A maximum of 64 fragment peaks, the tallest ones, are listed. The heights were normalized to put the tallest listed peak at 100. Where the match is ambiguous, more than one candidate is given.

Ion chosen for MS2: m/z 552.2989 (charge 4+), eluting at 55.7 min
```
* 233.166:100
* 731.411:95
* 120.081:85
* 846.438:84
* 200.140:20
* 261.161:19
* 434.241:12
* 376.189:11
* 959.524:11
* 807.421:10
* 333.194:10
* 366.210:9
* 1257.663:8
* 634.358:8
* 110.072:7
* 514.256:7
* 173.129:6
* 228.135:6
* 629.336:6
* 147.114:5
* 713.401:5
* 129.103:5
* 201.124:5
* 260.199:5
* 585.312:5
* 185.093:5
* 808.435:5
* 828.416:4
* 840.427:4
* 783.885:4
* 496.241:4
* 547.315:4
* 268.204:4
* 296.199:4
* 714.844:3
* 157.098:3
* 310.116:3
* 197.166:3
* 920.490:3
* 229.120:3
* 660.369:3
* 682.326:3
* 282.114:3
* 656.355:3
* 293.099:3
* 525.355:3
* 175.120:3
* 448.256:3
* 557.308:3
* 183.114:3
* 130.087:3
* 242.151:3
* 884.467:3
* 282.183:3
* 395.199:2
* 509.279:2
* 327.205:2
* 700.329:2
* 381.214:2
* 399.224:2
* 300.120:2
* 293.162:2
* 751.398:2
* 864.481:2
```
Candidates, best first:
- NLVSLIN(deam)GHPYLEVAHVSSR, probability 85%
Monoisotopic mass: 2205.1542 Da; Precursor error: +5.6 ppm; Share of listed intensity explained: 14%; Protein's organism: Saccharomyces cerevisiae; Residues the ladder does not order: N1-L2, S4-L5, N7-H9, P10-Y11, E13-V14, V17-S19
Peak identities:
mz,ion
175.120,y(1)
448.256,y(4)
585.312,y(5)
293.162,y(5)^2
656.355,y(6)
884.467,y(8)
333.194,y(9)^3
1257.663,y(11)
629.336,y(11)^2
783.885,y(14)^2
840.427,y(15)^2
228.135,b(2)
327.205,b(3)
920.490,b(17)-H2O^2
200.140,a(2)
110.072,Imm-H

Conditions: Organism of origin: Saccharomyces cerevisiae. Sample details: material: mitochondria; genotype: wild type; method: Orbitrap Exploris 480, DDA positive mode. Proteolytic enzyme: trypsin. Fragmentation used: HCD.